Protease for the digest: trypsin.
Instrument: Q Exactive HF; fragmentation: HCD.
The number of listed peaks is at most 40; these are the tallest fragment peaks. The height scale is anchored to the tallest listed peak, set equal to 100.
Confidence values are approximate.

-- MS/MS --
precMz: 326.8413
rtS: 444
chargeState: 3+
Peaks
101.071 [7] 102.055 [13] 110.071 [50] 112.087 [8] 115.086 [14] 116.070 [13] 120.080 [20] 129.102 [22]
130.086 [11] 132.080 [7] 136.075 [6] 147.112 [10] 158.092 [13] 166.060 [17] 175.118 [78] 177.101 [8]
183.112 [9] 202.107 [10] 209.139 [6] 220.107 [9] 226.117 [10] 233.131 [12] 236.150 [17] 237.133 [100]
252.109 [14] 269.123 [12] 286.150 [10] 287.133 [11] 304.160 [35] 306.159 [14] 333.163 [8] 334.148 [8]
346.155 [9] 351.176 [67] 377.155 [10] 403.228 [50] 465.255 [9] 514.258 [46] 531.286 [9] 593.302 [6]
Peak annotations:
175.118 → y(1)
304.160 → y(2)
403.228 → y(3)
531.286 → y(4)
237.133 → b(2)
351.176 → b(3)
158.092 → y(1)-NH3
286.150 → y(2)-H2O
287.133 → y(2)-NH3
514.258 → y(4)-NH3
306.159 → y(5)-NH3^2
333.163 → b(3)-H2O
334.148 → b(3)-NH3
209.139 → a(2)
226.117 → internal PQ
252.109 → internal HN
101.071 → immonium Q
102.055 → immonium E
110.071 → immonium H
112.087 → immonium R-NH3
ID: VHNPQVER 99%
Modified residues: none
Monoisotopic mass: 977.5043 Da
Mass error: -2.3 ppm
Cleavages seen: 6 of 7
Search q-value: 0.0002
Precursor neutral mass: 977.502 Da
Order not shown by the fragments: V1-H2